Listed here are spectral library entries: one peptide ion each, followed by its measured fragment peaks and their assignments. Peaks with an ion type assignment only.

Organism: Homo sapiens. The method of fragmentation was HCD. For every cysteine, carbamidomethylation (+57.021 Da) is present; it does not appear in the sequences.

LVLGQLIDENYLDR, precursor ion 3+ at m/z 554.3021
101.072 / 2102 "immonium Q"
102.056 / 1131 "immonium E"
136.076 / 4236 "immonium Y"
175.120 / 5479 "y1"
185.165 / 6670 "a2"
186.088 / 1765 "int(GQ)"
213.160 / 3965 "b2"
217.083 / 1200 "int(DE-CO)"
245.077 / 1115 "int(DE)"
290.147 / 2681 "y2"
299.172 / 5981 "int(LGQ)"
326.245 / 1227 "b3"
403.231 / 5161 "y3"
412.256 / 2634 "int(LGQL)"
511.325 / 3049 "b5"
566.295 / 3601 "y4"
624.409 / 2336 "b6"
680.338 / 4146 "y5"
792.361 / 1074 "y6-NH3"
809.381 / 2761 "y6"
907.382 / 2347 "y7-NH3"
924.408 / 10000 "y7"
1037.493 / 2209 "y8"
Estimated confidence: high